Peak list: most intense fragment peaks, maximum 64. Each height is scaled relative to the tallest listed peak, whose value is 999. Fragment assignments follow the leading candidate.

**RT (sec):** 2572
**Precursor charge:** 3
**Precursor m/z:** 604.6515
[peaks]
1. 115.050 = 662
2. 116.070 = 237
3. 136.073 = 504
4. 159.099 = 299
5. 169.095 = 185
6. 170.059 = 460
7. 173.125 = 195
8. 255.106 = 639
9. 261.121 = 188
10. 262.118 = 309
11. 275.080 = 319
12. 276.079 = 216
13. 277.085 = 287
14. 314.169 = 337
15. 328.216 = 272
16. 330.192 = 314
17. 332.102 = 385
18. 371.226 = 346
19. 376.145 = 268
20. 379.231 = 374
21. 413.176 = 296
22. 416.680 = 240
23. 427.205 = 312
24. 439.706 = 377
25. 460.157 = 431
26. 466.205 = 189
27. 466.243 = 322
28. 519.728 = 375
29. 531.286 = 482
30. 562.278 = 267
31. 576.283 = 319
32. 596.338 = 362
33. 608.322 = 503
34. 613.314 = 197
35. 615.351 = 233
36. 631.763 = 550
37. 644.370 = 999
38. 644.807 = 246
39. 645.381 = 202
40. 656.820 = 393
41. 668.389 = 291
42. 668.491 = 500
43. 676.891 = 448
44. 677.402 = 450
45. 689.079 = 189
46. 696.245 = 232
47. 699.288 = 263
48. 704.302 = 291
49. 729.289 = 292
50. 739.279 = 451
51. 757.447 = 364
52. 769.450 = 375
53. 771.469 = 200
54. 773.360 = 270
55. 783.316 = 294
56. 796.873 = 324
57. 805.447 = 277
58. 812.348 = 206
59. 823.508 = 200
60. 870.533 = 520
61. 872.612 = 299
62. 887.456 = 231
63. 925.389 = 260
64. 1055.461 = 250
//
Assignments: 531.286 y4, 644.370 y5, 757.447 y6, 379.231 y6++, 870.533 y7, 676.891 y13++, 769.450 y15++, 115.050 b1, 275.080 b2, 460.157 b4, 699.288 b7, 668.389 y13-NH3++, 739.279 b8-NH3, 925.389 b10-NH3
Peptide candidates:
1) (carb)-AC(cam)ANPAAGSVILLENLR	0.85
Modifications: carbamylation on the N-terminus and carbamidomethylation on C2
Chemical formula: C76H130N24O25S
Mass error: -1.8 ppm
Explained intensity: 29%
Cleavages seen: 8 of 16
Protein match: Phosphoglycerate kinase 1 (PGK1, P00558)
Residues the ladder does not order: A3-N4, P5-A7, G8-V10, E14-R17

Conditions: Origin (species): Homo sapiens. Sample details: strain: HepaRG; material: differentiated HepaRG cells. Enzyme used for proteolysis: trypsin. MS used: 6550 iFunnel Q-TOF LC/MS.